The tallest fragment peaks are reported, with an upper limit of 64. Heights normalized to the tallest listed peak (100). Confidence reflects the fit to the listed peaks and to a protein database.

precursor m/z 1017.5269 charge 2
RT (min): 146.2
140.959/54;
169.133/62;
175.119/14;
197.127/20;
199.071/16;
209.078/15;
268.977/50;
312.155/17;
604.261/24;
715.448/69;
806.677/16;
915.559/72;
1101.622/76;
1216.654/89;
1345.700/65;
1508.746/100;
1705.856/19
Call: ESLPVYEDGESLGGIVTLR (fairly high)
Elemental formula: C89H144N22O32
Calculated mass: 2033.0317 Da
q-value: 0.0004
Protein: Carboxypeptidase Y-deficient protein 8 (PEP8, P40335)
Protein's organism: Saccharomyces cerevisiae
Measured neutral mass: 2033.039 Da
Order taken from the database: E1-V5, G9-E10, S11-L12, G13-L18
Marked peaks:
- 169.133: PV-CO internal
- 175.119: y1
- 197.127: PV internal
- 199.071: b2-H2O
- 312.155: b3-H2O
- 604.261: PVYED internal
- 715.448: y7
- 915.559: y9
- 1101.622: y11
- 1216.654: y12
- 1345.700: y13
- 1508.746: y14

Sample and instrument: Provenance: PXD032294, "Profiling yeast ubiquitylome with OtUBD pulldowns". Species sampled: Saccharomyces cerevisiae. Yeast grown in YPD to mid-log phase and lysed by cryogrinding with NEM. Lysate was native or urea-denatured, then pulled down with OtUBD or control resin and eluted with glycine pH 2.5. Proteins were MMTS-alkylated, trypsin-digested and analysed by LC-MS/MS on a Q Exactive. Protease for the digest: trypsin. Mass spectrometer used: Q Exactive.